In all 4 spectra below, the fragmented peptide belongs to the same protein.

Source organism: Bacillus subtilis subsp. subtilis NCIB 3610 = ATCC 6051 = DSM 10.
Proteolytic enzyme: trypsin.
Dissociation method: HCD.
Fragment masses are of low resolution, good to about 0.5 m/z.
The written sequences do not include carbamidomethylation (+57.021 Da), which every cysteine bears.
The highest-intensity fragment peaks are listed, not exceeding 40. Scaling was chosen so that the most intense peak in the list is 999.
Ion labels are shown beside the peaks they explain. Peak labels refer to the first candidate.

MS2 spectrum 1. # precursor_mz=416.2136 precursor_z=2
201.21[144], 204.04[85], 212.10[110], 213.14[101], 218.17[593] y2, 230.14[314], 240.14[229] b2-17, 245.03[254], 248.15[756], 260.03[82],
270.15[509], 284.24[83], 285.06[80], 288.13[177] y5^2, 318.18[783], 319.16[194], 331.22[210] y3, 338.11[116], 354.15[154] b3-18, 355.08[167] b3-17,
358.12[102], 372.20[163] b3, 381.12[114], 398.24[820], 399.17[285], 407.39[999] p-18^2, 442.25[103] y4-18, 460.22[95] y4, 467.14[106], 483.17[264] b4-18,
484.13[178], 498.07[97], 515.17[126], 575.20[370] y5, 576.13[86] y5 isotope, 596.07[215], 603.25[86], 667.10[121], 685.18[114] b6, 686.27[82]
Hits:
* QQDEIAK - 99%

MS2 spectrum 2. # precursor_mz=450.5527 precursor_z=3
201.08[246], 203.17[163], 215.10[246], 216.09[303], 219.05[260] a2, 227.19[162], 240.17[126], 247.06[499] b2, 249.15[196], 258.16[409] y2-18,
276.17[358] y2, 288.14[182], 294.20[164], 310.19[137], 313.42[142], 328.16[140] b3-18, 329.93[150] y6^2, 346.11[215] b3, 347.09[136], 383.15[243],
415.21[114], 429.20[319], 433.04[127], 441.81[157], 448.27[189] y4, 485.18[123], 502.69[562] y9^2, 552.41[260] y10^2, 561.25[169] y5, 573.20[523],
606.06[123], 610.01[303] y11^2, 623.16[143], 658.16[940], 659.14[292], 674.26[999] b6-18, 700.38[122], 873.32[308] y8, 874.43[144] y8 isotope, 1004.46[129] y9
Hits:
* MDVMSKPLGDEK - 99%

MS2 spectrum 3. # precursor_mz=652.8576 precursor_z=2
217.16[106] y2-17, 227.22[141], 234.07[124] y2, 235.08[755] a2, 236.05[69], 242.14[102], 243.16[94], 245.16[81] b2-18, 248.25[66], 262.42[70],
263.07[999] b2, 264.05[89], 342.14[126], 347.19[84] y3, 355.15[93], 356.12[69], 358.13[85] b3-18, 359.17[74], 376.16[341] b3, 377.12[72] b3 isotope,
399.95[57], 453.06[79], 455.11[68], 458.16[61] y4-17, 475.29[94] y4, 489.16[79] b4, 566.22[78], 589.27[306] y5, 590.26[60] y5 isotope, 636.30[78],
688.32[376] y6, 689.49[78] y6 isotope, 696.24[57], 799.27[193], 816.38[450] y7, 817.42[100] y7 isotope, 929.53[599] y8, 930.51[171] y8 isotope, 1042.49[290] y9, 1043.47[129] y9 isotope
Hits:
* MMILQVNQLSK - 99%

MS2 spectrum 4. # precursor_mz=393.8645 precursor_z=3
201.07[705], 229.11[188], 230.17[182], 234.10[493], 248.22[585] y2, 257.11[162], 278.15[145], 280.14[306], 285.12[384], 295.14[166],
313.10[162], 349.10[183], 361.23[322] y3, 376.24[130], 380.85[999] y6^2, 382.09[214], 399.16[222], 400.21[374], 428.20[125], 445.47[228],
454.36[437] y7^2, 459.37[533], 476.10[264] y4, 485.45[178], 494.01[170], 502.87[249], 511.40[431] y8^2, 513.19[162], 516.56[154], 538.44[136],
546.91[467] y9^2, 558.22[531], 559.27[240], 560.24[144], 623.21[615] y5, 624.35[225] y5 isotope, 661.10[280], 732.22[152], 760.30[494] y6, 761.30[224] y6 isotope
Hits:
* SANFHFDITK - 99%

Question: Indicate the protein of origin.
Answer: Putative ATP-binding protein YdiF (ydiF, O05519).

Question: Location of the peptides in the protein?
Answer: MMILQVNQLSK (1-11), QQDEIAK (265-271), MDVMSKPLGDEK (299-310), SANFHFDITK (311-320).

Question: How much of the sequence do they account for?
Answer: Coverage: 40 of 642 residues, 6%.